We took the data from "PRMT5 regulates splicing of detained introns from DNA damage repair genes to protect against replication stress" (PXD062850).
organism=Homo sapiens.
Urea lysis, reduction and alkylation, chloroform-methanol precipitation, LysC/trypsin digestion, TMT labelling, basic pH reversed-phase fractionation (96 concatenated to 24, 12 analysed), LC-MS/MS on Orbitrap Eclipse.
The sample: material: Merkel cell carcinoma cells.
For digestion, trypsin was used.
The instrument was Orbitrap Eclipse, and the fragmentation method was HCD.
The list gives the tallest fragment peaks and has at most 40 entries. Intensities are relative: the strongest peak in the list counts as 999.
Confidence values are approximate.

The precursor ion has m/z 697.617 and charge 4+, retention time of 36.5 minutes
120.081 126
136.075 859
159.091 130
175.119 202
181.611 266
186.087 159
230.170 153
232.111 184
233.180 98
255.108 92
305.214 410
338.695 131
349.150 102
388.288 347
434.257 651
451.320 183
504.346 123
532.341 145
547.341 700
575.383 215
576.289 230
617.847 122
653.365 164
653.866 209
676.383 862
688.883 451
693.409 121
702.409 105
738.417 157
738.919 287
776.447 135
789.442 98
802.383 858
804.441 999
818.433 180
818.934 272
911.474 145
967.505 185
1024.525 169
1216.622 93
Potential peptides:
#1 [TMTpro]-ELEQYGQC[Carbamidomethyl]VAAK[TMTpro]PESWQR, firm
Elemental formula: C110[13C]14H193N29[15N]4O37S; Calculated mass: 2786.4307 Da; Share of listed intensity explained: 77%; Bond coverage: 14 of 17; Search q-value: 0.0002; Species: Homo sapiens; Neutral mass: 2786.439 Da; Order not fixed by the main ion series: P13-E14, S15-Q17
Matched peaks: 804.44: b4; 676.38: b3; 136.08: immonium Y; 802.38: y6; 547.34: b2; 434.26: b1; 688.88: y9 2+; 305.21: intact tag; 818.93: y11 2+ 13C; 576.29: y4; 575.38: int(AAK[TMTpro]); 653.87: y8 2+ 13C; 175.12: y1; 967.51: b5; 818.43: y11 2+; 1024.53: b6; 653.37: y8 2+; 186.09: int(GQ); 738.42: y10 2+; 776.45: a4; 159.09: immonium W; 504.35: int(AK[TMTpro]); 617.85: y7 2+; 349.15: int(QYG)